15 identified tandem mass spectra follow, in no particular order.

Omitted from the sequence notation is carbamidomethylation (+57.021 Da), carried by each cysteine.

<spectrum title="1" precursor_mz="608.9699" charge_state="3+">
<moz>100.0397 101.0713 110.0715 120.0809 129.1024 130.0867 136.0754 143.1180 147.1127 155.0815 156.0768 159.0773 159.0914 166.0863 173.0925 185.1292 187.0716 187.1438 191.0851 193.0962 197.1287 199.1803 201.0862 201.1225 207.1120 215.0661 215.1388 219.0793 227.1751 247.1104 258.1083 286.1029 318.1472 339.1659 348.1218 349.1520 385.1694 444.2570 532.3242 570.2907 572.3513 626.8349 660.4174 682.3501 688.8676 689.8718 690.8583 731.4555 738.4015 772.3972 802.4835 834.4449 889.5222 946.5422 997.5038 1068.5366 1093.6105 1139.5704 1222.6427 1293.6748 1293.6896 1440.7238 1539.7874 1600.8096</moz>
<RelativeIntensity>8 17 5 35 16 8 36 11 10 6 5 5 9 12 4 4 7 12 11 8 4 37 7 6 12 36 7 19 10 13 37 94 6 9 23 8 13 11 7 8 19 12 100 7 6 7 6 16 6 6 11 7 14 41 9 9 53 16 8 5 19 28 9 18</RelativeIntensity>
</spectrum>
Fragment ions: 147.1127: y1 | 660.4174: y5 | 731.4555: y6 | 802.4835: y7 | 889.5222: y8 | 946.5422: y9 | 1093.6105: y10 | 1222.6427: y11 | 1293.6896: y12 | 1440.7238: y13 | 1539.7874: y14 | 100.0397: b1 | 215.0661: b2 | 286.1029: b3 | 385.1694: b4 | 129.1024: y1-H2O | 130.0867: y1-NH3 | 187.0716: a2 | 258.1083: a3 | 159.0773: int(SA) | 173.0925: int(AE-CO) | 191.0851: int(M[Oxidation]A-CO) | 201.0862: int(AE) | 219.0793: int(M[Oxidation]A) | 247.1104: int(VM[Oxidation]) | 318.1472: int(AVM[Oxidation]) | 348.1218: int(M[Oxidation]AE) | 120.0809: imm F
Peptide: [Acetyl]-GDAVM[Oxidation]AEFGSAAPFLRK (secure)
Elemental formula: C81H125N21O25S; Error: +0.1 ppm; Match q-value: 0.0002; Species: Danio rerio

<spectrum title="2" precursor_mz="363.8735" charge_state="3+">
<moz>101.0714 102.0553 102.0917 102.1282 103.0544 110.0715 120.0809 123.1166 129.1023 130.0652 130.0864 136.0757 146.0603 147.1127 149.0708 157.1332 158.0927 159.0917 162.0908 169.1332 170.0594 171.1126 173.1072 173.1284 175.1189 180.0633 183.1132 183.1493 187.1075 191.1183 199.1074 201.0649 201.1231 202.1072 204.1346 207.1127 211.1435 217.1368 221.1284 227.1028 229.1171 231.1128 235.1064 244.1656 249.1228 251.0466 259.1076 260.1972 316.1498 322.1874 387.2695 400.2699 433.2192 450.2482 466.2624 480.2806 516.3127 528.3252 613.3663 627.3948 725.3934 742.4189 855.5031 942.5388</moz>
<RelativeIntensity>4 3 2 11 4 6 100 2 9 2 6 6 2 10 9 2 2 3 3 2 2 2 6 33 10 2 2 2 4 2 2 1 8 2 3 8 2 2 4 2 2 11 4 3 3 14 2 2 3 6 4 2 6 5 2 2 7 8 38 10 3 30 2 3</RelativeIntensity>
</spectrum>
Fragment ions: 147.1127: y1 | 244.1656: y2 | 400.2699: y3 | 528.3252: y4 | 627.3948: y5 | 742.4189: y6 | 855.5031: y7 | 942.5388: y8 | 235.1064: b2 | 129.1023: y1-H2O | 130.0864: y1-NH3 | 725.3934: y6-NH3 | 207.1127: a2 | 173.1284: int(SI-CO) | 183.1132: int(SI-H2O) | 201.1231: int(SI) | 229.1171: int(ID) | 316.1498: int(SID) | 101.0714: imm Q | 120.0809: imm F
Peptide: FSIDVQRPK (secure)
Elemental formula: C49H80N14O14; Error: +0.8 ppm; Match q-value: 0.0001; Species: Danio rerio

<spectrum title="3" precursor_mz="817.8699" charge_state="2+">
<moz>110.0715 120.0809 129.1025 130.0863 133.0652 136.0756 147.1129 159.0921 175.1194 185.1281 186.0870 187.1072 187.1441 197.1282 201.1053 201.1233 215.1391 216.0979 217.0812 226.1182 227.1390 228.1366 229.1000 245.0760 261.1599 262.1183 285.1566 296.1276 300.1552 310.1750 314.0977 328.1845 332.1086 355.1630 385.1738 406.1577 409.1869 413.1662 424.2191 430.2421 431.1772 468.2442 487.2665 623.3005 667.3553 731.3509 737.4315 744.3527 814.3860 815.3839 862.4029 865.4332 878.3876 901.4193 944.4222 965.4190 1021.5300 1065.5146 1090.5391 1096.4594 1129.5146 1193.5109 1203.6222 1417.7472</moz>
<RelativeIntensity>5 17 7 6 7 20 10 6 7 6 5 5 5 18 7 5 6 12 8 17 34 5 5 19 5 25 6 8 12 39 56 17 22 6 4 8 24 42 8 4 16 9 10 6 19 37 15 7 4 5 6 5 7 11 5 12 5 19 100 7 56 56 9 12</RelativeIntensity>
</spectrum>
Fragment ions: 147.1129: y1 | 430.2421: y3 | 487.2665: y4 | 731.3509: y6 | 878.3876: y7 | 965.4190: y8 | 1096.4594: y9 | 1193.5109: y10 | 227.1390: b2 | 328.1845: b3 | 129.1025: y1-H2O | 130.0863: y1-NH3 | 667.3553: y6-CH4SO | 814.3860: y7-CH4SO | 431.1772: y7-NH3(2+) | 901.4193: y8-CH4SO | 1129.5146: y10-CH4SO | 310.1750: b3-H2O | 424.2191: b4-H2O | 159.0921: imm W
Peptide: [Acetyl]-ALTNPMSM[Oxidation]PM[Oxidation]GPWK (secure)
Elemental formula: C71H111N17O21S3; Error: -3.1 ppm; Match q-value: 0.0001; Species: Danio rerio

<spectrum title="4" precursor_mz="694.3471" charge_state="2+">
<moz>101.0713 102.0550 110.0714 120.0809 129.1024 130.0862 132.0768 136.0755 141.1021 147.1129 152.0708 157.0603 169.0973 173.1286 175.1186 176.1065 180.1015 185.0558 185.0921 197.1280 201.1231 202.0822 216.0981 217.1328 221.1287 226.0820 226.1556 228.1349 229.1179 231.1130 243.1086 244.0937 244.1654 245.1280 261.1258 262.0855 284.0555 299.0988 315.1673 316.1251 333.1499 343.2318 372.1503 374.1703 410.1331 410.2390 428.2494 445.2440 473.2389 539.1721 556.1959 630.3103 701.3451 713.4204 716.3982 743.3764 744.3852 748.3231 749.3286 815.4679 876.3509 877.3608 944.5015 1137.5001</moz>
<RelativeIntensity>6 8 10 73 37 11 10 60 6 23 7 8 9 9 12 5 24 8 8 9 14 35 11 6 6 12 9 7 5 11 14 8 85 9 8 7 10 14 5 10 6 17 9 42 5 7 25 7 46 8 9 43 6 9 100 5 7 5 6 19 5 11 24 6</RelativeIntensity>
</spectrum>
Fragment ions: 147.1129: y1 | 244.1654: y2 | 343.2318: y3 | 716.3982: y6 | 815.4679: y7 | 944.5015: y8 | 202.0822: b2 | 316.1251: b3 | 129.1024: y1-H2O | 130.0862: y1-NH3 | 226.1556: y2-H2O | 185.0558: b2-NH3 | 299.0988: b3-NH3 | 556.1959: b5-NH3 | 197.1280: int(VP) | 201.1231: int(EV-CO) | 217.1328: int(PF-CO) | 229.1179: int(EV) | 243.1086: int(NQ) | 245.1280: int(PF) | 372.1503: int(NQE) | 374.1703: int(PFE) | 473.2389: int(EVPF) | 101.0713: imm Q | 102.0550: imm E | 120.0809: imm F
Peptide: SNNQEVPFEVPK (secure)
Elemental formula: C61H94N16O21; Error: +1.2 ppm; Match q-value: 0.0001; Species: Danio rerio

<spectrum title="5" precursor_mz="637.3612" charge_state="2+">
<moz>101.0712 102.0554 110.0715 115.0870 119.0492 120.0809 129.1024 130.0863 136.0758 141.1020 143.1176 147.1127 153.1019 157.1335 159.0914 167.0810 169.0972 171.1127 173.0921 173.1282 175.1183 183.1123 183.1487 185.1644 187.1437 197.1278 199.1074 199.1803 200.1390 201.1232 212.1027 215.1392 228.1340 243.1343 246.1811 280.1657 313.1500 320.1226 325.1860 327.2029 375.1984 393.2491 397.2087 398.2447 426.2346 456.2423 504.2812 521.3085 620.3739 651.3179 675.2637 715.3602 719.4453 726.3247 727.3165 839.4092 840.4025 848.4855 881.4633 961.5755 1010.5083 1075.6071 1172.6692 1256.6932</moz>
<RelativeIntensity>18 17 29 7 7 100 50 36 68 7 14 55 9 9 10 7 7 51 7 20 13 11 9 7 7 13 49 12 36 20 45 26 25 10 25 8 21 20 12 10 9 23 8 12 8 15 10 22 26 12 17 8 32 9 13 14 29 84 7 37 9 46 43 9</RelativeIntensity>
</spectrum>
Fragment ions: 147.1127: y1 | 246.1811: y2 | 393.2491: y3 | 521.3085: y4 | 620.3739: y5 | 719.4453: y6 | 848.4855: y7 | 961.5755: y8 | 1075.6071: y9 | 1172.6692: y10 | 199.1074: b2 | 313.1500: b3 | 426.2346: b4 | 881.4633: b8 | 129.1024: y1-H2O | 130.0863: y1-NH3 | 504.2812: y4-NH3 | 171.1127: a2 | 200.1390: int(NI-CO) | 212.1027: int(PN) | 215.1392: int(IE-CO) | 228.1340: int(NI) | 243.1343: int(IE) | 325.1860: int(PNI) | 327.2029: int(VVQ) | 456.2423: int(NIEV) | 101.0712: imm Q | 102.0554: imm E | 120.0809: imm F
Peptide: TPNIEVVQFVK (secure)
Elemental formula: C59H96N14O17; Error: +0.0 ppm; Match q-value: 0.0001; Species: Danio rerio

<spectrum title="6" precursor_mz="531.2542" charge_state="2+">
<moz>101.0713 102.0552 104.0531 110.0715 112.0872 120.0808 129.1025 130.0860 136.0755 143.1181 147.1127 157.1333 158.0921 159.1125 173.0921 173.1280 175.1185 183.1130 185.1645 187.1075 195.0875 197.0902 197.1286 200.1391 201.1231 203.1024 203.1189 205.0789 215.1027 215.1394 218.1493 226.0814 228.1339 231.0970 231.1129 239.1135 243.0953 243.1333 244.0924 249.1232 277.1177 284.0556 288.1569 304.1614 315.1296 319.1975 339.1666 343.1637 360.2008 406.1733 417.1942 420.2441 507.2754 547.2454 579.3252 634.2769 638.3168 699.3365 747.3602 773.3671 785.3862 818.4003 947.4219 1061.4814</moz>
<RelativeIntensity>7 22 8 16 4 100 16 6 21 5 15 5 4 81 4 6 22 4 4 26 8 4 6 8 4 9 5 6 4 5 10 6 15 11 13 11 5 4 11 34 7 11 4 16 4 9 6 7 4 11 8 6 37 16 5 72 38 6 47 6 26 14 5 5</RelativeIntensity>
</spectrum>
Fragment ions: 147.1127: y1 | 218.1493: y2 | 319.1975: y3 | 420.2441: y4 | 507.2754: y5 | 638.3168: y6 | 785.3862: y7 | 277.1177: b2 | 129.1025: y1-H2O | 130.0860: y1-NH3 | 200.1391: y2-H2O | 201.1231: y2-NH3 | 406.1733: b3-H2O | 102.0552: a1 | 249.1232: a2 | 104.0531: imm M | 120.0808: imm F
Peptide: EFFMSTTAK (secure)
Elemental formula: C48H72N10O15S; Error: +3.7 ppm; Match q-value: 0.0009; Species: Danio rerio

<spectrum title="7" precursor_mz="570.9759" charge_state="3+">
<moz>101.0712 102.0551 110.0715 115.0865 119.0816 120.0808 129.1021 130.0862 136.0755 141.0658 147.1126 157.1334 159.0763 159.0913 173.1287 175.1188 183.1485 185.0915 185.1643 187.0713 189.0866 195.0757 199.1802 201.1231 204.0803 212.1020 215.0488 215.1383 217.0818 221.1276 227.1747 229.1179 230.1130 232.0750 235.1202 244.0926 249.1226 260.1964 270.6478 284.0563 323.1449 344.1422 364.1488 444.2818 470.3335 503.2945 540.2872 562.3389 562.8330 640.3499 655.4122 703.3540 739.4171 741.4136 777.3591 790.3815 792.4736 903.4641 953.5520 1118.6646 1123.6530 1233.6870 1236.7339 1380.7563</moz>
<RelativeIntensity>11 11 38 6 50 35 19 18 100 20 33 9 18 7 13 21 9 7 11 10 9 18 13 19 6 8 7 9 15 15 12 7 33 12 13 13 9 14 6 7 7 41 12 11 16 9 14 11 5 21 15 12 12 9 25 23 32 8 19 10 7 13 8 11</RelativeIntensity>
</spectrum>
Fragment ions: 147.1126: y1 | 260.1964: y2 | 470.3335: y4 | 655.4122: y6 | 792.4736: y7 | 503.2945: y9(2+) | 1118.6646: y10 | 1233.6870: y11 | 1380.7563: y12 | 741.4136: y13(2+) | 230.1130: b2 | 129.1021: y1-H2O | 130.0862: y1-NH3 | 212.1020: b2-H2O | 323.1449: int(HGQ) | 364.1488: int(TFD) | 101.0712: imm Q | 110.0715: imm H | 120.0808: imm F
Peptide: TQTFDLNVHGQPLIK (secure)
Elemental formula: C77H123N21O23; Error: -2.5 ppm; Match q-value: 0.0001; Species: Danio rerio

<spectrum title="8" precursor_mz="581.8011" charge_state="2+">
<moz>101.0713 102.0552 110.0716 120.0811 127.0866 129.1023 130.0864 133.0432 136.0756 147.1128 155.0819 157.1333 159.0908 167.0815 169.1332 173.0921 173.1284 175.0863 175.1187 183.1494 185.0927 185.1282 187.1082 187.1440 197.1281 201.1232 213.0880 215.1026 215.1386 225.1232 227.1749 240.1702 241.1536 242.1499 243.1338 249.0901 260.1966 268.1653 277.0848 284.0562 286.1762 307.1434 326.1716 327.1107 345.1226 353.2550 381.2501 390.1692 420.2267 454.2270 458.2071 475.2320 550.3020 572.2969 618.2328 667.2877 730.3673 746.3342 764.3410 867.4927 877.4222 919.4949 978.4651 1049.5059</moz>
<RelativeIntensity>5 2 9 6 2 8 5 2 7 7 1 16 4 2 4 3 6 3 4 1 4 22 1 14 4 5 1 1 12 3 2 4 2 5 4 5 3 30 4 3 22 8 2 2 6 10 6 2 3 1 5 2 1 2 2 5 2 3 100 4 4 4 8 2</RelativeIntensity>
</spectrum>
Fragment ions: 147.1128: y1 | 307.1434: y2 | 420.2267: y3 | 667.2877: y5 | 764.3410: y6 | 877.4222: y7 | 978.4651: y8 | 1049.5059: y9 | 185.1282: b2 | 286.1762: b3 | 129.1023: y1-H2O | 130.0864: y1-NH3 | 746.3342: y6-H2O | 268.1653: b3-H2O | 381.2501: b4-H2O | 157.1333: a2 | 155.0819: int(AT-H2O) | 167.0815: int(PS-H2O) | 173.0921: int(AT) | 185.0927: int(PS) | 187.1440: int(TI-CO) | 197.1281: int(TI-H2O) | 215.1386: int(TI) | 327.1107: int(PSC-H2O) | 345.1226: int(PSC) | 458.2071: int(IPSC) | 618.2328: int(PSCLC) | 133.0432: imm C(cam)
Peptide: LATIPSCLCK (secure)
Elemental formula: C49H87N13O15S2; Error: -0.8 ppm; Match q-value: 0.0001; Species: Danio rerio

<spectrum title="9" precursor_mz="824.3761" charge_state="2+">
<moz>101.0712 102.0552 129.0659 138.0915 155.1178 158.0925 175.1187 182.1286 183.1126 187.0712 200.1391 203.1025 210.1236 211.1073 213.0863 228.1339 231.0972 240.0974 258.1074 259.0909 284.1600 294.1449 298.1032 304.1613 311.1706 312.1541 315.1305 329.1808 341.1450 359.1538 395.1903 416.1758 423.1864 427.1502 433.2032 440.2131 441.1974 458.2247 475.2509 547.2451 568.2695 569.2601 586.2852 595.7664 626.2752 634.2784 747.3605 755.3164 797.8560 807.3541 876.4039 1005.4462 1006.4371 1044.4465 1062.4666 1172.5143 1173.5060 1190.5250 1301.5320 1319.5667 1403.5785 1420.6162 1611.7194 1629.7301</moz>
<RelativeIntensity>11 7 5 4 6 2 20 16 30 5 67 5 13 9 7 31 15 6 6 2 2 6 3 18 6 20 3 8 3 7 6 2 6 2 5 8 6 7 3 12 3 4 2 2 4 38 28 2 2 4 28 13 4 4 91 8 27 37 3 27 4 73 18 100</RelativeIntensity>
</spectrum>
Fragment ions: 175.1187: y1 | 304.1613: y2 | 433.2032: y3 | 547.2451: y4 | 634.2784: y5 | 747.3605: y6 | 876.4039: y7 | 1005.4462: y8 | 1062.4666: y9 | 1190.5250: y10 | 595.7664: y10(2+) | 1319.5667: y11 | 1420.6162: y12 | 228.1339: b2 | 329.1808: b3 | 458.2247: b4 | 586.2852: b5 | 158.0925: y1-NH3 | 416.1758: y3-NH3 | 1172.5143: y10-H2O | 1173.5060: y10-NH3 | 1403.5785: y12-NH3 | 210.1236: b2-H2O | 211.1073: b2-NH3 | 311.1706: b3-H2O | 312.1541: b3-NH3 | 440.2131: b4-H2O | 441.1974: b4-NH3 | 568.2695: b5-H2O | 569.2601: b5-NH3 | 626.2752: b6-NH3 | 755.3164: b7-NH3 | 101.0712: a1 | 200.1391: a2 | 187.0712: int(GE) | 203.1025: int(TE-CO) | 213.0863: int(TE-H2O) | 231.0972: int(TE) | 240.0974: int(EQ-H2O) | 258.1074: int(EQ) | 259.0909: int(EE) | 315.1305: int(EQG) | 341.1450: int(TEQ-H2O) | 359.1538: int(TEQ) | 102.0552: imm E
Peptide: QVTEQGEELSNEER (secure)
Elemental formula: C65H106N20O30; Error: -0.4 ppm; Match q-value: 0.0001; Species: Danio rerio

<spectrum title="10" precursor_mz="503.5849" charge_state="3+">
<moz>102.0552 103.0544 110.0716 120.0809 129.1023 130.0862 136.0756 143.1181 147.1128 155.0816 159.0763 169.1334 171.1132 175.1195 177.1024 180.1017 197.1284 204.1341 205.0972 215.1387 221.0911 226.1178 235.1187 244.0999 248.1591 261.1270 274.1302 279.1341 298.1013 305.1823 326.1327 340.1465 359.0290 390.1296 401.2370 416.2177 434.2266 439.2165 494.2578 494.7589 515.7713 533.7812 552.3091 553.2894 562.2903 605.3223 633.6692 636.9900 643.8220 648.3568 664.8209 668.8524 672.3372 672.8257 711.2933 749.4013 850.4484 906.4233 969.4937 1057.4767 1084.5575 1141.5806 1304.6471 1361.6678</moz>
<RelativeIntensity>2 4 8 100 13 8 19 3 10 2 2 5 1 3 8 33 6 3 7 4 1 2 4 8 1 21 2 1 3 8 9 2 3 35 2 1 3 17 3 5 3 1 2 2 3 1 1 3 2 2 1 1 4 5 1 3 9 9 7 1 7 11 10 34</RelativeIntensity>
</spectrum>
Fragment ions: 147.1128: y1 | 248.1591: y2 | 305.1823: y3 | 434.2266: y4 | 648.3568: y6 | 749.4013: y7 | 850.4484: y8 | 494.2578: y9(2+) | 1084.5575: y10 | 1141.5806: y11 | 1304.6471: y12 | 1361.6678: y13 | 205.0972: b2 | 129.1023: y1-H2O | 130.0862: y1-NH3 | 416.2177: y4-H2O | 969.4937: y9-H2O | 533.7812: y10-H2O(2+) | 562.2903: y11-H2O(2+) | 643.8220: y12-H2O(2+) | 672.3372: y13-H2O(2+) | 177.1024: a2 | 155.0816: int(GP) | 159.0763: int(GT) | 197.1284: int(TI-H2O) | 215.1387: int(TI) | 221.0911: int(GY) | 235.1187: int(PH) | 102.0552: imm E | 110.0716: imm H | 120.0809: imm F | 136.0756: imm Y
Peptide: FGYGPHTTTIEGTK (secure)
Elemental formula: C68H101N17O22; Error: +1.4 ppm; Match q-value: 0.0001; Species: Danio rerio

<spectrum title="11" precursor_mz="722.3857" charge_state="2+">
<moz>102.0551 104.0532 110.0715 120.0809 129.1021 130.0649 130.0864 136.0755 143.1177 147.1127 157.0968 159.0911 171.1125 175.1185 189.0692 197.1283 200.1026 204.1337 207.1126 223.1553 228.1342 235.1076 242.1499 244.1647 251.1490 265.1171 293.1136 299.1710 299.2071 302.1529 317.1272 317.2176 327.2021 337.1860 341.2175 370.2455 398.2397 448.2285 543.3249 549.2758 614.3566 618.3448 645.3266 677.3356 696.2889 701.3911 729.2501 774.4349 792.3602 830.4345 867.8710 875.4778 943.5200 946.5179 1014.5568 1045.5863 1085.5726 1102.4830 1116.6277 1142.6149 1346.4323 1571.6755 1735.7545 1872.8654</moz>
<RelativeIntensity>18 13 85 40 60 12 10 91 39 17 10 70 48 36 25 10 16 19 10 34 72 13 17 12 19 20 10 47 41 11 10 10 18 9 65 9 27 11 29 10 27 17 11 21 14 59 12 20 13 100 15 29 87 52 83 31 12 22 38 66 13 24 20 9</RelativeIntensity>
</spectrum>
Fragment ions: 175.1185: y1 | 543.3249: y5 | 614.3566: y6 | 701.3911: y7 | 830.4345: y8 | 943.5200: y9 | 1014.5568: y10 | 1142.6149: y12 | 189.0692: b2 | 302.1529: b3 | 200.1026: int(GAA) | 228.1342: int(GIG) | 242.1499: int(IGA) | 299.1710: int(GIGA) | 102.0551: imm E | 104.0532: imm M
Peptide: MGIGAALESAPTVAR (secure)
Elemental formula: C61H106N18O20S; Error: +1.2 ppm; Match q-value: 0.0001; Species: Danio rerio

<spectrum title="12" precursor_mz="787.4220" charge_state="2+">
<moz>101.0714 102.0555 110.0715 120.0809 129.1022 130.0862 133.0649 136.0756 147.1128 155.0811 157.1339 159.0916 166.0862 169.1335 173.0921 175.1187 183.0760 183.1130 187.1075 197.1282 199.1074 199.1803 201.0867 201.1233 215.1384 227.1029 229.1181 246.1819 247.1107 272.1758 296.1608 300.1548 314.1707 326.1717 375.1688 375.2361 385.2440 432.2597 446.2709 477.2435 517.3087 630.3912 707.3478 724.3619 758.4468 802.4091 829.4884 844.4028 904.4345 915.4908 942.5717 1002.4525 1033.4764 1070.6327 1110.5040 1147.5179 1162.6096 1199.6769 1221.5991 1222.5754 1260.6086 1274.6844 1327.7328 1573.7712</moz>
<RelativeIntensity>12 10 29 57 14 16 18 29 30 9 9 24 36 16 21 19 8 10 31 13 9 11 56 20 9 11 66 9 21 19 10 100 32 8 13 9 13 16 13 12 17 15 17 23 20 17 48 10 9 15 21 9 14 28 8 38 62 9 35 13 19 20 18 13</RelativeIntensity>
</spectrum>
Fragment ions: 175.1187: y1 | 375.2361: y3 | 446.2709: y4 | 517.3087: y5 | 630.3912: y6 | 758.4468: y7 | 829.4884: y8 | 942.5717: y9 | 1070.6327: y10 | 1199.6769: y11 | 1327.7328: y12 | 247.1107: b2 | 375.1688: b3 | 183.1130: b2-CH4SO | 101.0714: imm Q | 102.0555: imm E
Peptide: VM[Oxidation]QEQLAQLAASLR (secure)
Elemental formula: C66H116N20O22S; Error: +0.0 ppm; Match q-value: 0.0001; Species: Danio rerio

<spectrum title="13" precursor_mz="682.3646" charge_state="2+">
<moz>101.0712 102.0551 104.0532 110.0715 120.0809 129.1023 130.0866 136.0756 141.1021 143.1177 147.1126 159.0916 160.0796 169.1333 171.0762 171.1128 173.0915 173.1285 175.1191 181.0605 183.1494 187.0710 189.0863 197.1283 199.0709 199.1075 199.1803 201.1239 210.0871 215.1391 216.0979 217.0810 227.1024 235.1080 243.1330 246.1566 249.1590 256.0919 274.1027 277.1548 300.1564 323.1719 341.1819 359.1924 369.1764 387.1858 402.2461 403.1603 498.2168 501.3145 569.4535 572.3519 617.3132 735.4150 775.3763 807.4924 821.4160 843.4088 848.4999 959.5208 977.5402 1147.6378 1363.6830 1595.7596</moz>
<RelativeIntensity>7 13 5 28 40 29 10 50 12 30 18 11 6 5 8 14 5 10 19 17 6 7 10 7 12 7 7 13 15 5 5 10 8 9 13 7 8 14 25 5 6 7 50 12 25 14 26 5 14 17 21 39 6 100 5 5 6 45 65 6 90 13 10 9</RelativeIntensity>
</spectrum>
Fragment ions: 175.1191: y1 | 246.1566: y2 | 402.2461: y4 | 501.3145: y5 | 572.3519: y6 | 735.4150: y7 | 848.4999: y8 | 977.5402: y9 | 1147.6378: y11 | 217.0810: b2 | 274.1027: b3 | 387.1858: b4 | 199.0709: b2-H2O | 256.0919: b3-H2O | 369.1764: b4-H2O | 498.2168: b5-H2O | 102.0551: a1 | 189.0863: a2 | 359.1924: a4 | 143.1177: int(GI-CO) | 171.1128: int(GI) | 215.1391: int(IE-CO) | 235.1080: int(YA) | 243.1330: int(IE) | 249.1590: int(IY-CO) | 277.1548: int(IY) | 300.1564: int(GIE) | 136.0756: imm Y
Peptide: ESGIEIYAVGVAR (secure)
Elemental formula: C60H98N16O20; Error: +0.2 ppm; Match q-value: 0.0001; Species: Danio rerio

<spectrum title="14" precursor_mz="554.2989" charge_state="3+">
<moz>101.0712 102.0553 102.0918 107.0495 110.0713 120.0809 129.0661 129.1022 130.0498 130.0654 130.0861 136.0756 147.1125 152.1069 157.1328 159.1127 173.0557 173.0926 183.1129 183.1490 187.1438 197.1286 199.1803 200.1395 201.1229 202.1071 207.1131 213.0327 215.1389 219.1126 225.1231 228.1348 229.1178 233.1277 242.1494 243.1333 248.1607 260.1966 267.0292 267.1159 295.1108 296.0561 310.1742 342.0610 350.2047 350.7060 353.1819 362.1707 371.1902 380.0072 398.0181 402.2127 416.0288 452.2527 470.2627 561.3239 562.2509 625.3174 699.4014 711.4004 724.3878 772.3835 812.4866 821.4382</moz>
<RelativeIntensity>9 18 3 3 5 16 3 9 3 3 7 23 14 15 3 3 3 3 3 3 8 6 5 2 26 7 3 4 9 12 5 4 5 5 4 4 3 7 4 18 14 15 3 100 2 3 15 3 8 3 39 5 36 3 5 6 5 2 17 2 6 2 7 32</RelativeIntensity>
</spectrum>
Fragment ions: 147.1125: y1 | 260.1966: y2 | 561.3239: y5 | 724.3878: y6 | 821.4382: y7 | 243.1333: b2 | 371.1902: b3 | 470.2627: b4 | 711.4004: b6 | 129.1022: y1-H2O | 130.0861: y1-NH3 | 225.1231: b2-H2O | 353.1819: b3-H2O | 452.2527: b4-H2O | 102.0553: a1 | 215.1389: a2 | 362.1707: int(PYT) | 562.2509: int(PYTAE) | 101.0712: imm Q | 136.0756: imm Y
Peptide: ELQVQLEPYTAELK (secure)
Elemental formula: C75H121N17O25; Error: +1.8 ppm; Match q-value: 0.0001

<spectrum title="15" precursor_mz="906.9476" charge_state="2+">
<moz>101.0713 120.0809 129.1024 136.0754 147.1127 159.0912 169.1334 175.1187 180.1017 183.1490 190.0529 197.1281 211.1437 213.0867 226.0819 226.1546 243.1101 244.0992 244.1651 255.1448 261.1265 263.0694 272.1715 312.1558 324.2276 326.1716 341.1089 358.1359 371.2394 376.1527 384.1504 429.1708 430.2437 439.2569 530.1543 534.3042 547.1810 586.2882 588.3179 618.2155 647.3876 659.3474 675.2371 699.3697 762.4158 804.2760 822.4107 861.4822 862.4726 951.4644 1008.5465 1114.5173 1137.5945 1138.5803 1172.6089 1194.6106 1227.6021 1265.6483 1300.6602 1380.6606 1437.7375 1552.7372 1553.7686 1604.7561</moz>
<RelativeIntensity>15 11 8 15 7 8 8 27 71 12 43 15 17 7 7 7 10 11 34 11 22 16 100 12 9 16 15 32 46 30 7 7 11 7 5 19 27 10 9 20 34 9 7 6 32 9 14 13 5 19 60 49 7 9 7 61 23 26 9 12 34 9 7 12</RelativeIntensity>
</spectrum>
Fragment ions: 147.1127: y1 | 244.1651: y2 | 430.2437: y3 | 588.3179: y5 | 659.3474: y6 | 822.4107: y7 | 951.4644: y8 | 1114.5173: y9 | 1227.6021: y10 | 1437.7375: y12 | 261.1265: b2 | 376.1527: b3 | 586.2882: b5 | 699.3697: b6 | 129.1024: y1-H2O | 226.1546: y2-H2O | 197.1281: b2-CH4SO | 312.1558: b3-CH4SO | 324.2276: int(PLL) | 326.1716: int(DPL) | 439.2569: int(DPLL) | 136.0754: imm Y | 159.0912: imm W
Peptide: LM[Oxidation]DPLLYEYAGTWPK (secure)
Elemental formula: C86H125N17O24S; Error: +0.1 ppm; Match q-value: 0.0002

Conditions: Species sampled: Danio rerio. The study tests how loss of Opa1, the gene behind autosomal optic atrophy, affects mitochondrial proteins in vivo, using zebrafish opa1 crispant larvae. Heads of opa1 crispant and buffer-injected control larvae at about 123 hours post fertilisation were compared by label-free proteomics. Proteins were digested with trypsin. The peptides were measured on Q Exactive. Fragments with a clear isotope pattern were recalculated as singly charged ions.